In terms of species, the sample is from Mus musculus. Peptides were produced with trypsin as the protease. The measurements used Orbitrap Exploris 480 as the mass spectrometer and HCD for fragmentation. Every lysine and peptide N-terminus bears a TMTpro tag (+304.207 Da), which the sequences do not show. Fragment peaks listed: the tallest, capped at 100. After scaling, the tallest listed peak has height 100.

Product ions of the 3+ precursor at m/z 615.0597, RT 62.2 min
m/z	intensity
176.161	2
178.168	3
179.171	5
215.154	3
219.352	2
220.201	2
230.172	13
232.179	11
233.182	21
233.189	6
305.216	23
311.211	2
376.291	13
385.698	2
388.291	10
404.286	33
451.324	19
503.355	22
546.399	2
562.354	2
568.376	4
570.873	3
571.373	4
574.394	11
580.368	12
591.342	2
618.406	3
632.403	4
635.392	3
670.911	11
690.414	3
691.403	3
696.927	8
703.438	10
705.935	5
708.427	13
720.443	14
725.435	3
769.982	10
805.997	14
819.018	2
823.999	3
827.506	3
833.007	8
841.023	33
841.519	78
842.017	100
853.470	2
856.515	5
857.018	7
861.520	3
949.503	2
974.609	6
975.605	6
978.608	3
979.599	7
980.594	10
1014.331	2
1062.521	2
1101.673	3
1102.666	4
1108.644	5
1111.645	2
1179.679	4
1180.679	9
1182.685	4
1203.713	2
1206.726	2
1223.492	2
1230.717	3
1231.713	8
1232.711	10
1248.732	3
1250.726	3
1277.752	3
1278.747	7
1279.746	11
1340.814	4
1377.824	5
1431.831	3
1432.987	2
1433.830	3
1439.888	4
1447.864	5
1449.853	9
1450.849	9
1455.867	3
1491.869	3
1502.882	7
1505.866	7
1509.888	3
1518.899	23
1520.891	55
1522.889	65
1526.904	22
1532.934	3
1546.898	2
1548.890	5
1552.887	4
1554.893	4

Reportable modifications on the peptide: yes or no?
None.

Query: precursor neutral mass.
By the relation M = (m/z − 1.00728) × 3, M is 1842.157 Da.

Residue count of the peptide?
The peptide is 8 residues long.

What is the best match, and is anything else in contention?
VVAEKQEK [high]

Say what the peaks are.
305.216: intact tag; 376.291: a(1); 404.286: b(1); 451.324: y(1); 503.355: b(2); 546.399: a(3); 562.354: y(2)-H2O; 568.376: b(5)²⁺; 570.873: y(4)²⁺; 571.373: y(4)²⁺ 13C; 574.394: b(3); 580.368: y(2); 632.403: b(6)²⁺; 635.392: y(5)²⁺; 670.911: y(6)²⁺; 690.414: y(3)-H2O; 691.403: y(3)-NH3; 696.927: b(7)²⁺; 703.438: b(4); 708.427: y(3); 720.443: y(7)²⁺; 1340.814: y(6); 1439.888: y(7)

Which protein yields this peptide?
Putative RNA-binding protein Luc7-like 2 (Luc7l2, Q7TNC4), residues 231 to 238.

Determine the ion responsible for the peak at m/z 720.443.
The peak at m/z 720.443 is assigned to y(7)²⁺, which represents the last 7 residues (VAEKQEK), charge 2+.

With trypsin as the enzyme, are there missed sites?
1: after K5.